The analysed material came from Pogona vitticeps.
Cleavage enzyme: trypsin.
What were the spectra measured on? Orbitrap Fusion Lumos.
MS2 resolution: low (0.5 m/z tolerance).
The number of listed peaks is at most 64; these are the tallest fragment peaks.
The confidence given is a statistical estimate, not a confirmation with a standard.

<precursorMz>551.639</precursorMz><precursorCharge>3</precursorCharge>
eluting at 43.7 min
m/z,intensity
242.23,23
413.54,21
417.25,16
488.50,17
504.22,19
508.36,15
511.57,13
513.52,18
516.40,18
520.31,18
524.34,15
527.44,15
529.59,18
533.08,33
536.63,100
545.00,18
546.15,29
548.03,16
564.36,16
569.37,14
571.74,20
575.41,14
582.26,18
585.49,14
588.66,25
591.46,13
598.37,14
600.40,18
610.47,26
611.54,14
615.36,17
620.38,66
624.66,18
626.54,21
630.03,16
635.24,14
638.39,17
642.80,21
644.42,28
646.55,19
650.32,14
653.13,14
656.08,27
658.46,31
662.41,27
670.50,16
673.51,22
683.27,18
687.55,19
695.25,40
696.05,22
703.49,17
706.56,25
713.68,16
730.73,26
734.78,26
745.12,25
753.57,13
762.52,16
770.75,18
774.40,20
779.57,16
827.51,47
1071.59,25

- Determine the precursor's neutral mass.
  The expression (m/z − 1.00728) × 3 evaluates to 1651.895 Da.

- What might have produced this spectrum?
  LQTAPAPM[Oxidation]PDLKNIK 99%

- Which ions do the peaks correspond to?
  b2 242.23
y9 2+ 536.63
b6-H2O 564.36
b6 582.26
y5 615.36
y11 2+ 620.38
y12 2+ 656.08
y13 2+ 706.56
y14 2+ 770.75
y7 827.51
y9 1071.59

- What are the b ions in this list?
  b2 and b6.